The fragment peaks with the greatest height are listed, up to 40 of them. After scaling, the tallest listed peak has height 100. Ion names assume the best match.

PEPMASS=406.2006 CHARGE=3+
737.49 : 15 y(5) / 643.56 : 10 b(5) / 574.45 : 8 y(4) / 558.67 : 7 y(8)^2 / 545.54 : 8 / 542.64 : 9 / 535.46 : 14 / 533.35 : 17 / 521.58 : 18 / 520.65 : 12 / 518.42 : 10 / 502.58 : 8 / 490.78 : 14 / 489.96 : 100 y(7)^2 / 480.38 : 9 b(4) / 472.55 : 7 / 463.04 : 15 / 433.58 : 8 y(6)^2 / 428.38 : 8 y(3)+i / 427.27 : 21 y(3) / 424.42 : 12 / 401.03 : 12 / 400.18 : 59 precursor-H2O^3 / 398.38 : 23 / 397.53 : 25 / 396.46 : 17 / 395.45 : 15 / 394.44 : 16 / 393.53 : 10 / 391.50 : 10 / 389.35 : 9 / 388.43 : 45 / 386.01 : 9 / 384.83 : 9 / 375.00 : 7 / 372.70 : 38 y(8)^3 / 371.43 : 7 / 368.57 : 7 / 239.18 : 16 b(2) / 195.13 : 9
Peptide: THLQYFHDR
Chance of being right: 99%
Other candidates: nothing close
Modified residues: none
Elemental formula: C55H77N17O15
Calculated mass: 1215.5785 Da
Precursor error: +1.2 ppm
Intensity explained: 45%
Bonds covered: 6 of 8
Neutral mass: 1215.580 Da

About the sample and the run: The sample was sourced from Selaginella moellendorffii. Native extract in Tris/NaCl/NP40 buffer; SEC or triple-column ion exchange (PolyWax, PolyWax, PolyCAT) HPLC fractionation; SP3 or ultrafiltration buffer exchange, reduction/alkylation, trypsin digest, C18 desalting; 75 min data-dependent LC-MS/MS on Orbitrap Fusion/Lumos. Sample conditions: run type: fraction series; material: green tissue; extract: native protein extract, size exclusion chromatography; fraction: SEC fraction 12. The protease here was trypsin. Note that the instrument was Orbitrap Fusion Lumos. Fragment m/z values are accurate only to about 0.5.